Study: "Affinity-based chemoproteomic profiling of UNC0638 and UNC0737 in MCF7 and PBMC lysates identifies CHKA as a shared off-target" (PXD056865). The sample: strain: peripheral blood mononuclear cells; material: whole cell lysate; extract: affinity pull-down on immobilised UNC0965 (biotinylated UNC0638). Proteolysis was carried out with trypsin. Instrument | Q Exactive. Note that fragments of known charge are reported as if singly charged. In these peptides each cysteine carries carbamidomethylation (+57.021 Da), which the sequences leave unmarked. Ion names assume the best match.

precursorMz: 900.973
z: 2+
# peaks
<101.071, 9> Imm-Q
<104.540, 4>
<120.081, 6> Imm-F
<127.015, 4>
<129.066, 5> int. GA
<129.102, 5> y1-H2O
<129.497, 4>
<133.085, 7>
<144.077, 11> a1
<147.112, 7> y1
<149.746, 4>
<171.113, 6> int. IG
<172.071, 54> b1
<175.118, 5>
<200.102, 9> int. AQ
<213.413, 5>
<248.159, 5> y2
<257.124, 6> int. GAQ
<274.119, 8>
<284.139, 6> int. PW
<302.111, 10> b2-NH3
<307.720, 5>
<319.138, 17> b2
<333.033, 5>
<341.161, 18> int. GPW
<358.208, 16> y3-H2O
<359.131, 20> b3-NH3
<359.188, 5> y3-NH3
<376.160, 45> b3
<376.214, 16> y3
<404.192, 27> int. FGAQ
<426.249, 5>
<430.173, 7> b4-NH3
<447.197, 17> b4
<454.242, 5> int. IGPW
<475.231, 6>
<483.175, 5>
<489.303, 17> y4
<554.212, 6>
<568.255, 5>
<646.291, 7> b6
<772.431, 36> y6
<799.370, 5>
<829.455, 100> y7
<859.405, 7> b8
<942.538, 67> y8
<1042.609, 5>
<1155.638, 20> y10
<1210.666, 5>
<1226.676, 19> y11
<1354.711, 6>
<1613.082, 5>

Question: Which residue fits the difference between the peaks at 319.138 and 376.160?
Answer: Delta = 57.022; match: glycine (G) (residue mass 57.021).

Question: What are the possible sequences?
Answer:
1. (carb)-QFGAQANVIGPWIQTK | highly likely

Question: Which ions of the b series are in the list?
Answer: b1, b2, b3, b4, b6 and b8.

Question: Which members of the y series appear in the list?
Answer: y1, y2, y3, y4, y6, y7, y8, y10 and y11.

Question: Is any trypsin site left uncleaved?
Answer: It has none.